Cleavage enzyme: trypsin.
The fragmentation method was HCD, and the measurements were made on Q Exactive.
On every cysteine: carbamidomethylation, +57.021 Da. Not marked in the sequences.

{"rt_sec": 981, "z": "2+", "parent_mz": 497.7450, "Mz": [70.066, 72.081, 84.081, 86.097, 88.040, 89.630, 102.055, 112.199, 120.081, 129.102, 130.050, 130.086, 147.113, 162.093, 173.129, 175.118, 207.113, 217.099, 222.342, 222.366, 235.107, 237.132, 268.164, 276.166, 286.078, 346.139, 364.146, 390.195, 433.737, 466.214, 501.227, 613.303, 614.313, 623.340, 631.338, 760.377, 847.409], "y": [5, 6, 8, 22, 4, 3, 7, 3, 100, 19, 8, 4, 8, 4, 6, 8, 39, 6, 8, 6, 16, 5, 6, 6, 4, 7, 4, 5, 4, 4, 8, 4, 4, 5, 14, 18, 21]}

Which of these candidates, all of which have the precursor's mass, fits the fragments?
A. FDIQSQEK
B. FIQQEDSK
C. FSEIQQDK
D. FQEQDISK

FSEIQQDK, option C.

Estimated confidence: very high, 99%
Annotation: {"147.113": "y1", "390.195": "y3", "631.338": "y5", "760.377": "y6", "847.409": "y7", "235.107": "b2", "364.146": "b3", "129.102": "y1-H2O", "130.086": "y1-NH3", "501.227": "y4-NH3", "614.313": "y5-NH3", "217.099": "b2-H2O", "346.139": "b3-H2O", "207.113": "a2", "84.081": "immonium K-NH3", "86.097": "immonium L/I", "88.040": "immonium D", "102.055": "immonium E", "120.081": "immonium F"}